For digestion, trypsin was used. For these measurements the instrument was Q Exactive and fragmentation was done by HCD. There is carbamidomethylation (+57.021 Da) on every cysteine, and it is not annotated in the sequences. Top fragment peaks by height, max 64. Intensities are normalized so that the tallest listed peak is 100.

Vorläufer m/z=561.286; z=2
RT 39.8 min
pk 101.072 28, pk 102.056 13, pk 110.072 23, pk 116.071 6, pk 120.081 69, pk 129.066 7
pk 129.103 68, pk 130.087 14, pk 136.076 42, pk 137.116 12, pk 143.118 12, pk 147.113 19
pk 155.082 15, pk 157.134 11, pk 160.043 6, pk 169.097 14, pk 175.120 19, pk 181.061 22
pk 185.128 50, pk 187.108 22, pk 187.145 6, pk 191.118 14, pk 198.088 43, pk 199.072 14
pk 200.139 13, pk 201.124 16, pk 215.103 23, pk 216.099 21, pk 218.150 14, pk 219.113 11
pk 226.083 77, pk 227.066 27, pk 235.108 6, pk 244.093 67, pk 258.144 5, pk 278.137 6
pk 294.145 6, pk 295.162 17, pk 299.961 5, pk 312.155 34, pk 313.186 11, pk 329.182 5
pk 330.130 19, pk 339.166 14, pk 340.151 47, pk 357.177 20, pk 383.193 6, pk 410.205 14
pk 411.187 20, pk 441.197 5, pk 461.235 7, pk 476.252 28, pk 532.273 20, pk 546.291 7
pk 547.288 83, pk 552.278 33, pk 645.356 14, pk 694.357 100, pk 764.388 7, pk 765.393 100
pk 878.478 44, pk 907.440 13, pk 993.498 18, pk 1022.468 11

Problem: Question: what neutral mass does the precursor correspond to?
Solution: The m/z less the proton mass (1.00728), all multiplied by 2, is 1120.557 Da.

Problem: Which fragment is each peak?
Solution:
| m/z | ion |
|---|---|
| 765.393 | y6 |
| 694.357 | y5 |
| 547.288 | y4 |
| 226.083 | b2-H2O |
| 120.081 | Imm-F |
| 244.093 | b2 |
| 185.128 | y1 |
| 340.151 | b3-NH3 |
| 878.478 | y7 |
| 136.076 | Imm-Y |
| 552.278 | parent-H2O^2 |
| 101.072 | a1 |
| 476.252 | y3 |
| 227.066 | b2-NH3 |
| 216.099 | a2 |
| 357.177 | b3 |
| 411.187 | b4-NH3 |
| 993.498 | y8 |
| 191.118 | int. AF-CO |
| 410.205 | b4-H2O |
| 339.166 | b3-H2O |
| 219.113 | int. AF |
| 313.186 | y2 |
| 235.108 | int. AY |
| 329.182 | a3 |

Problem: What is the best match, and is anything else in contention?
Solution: QDIAFAYQR(+10.01) (99%)

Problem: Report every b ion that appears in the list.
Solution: b2 and b3.

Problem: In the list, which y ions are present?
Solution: y1, y2, y3, y4, y5, y6, y7 and y8.

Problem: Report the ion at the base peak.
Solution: The signal at m/z 765.393 is annotated y6: the last 6 residues (AFAYQR), charge 1+.

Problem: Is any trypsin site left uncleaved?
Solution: No site was missed.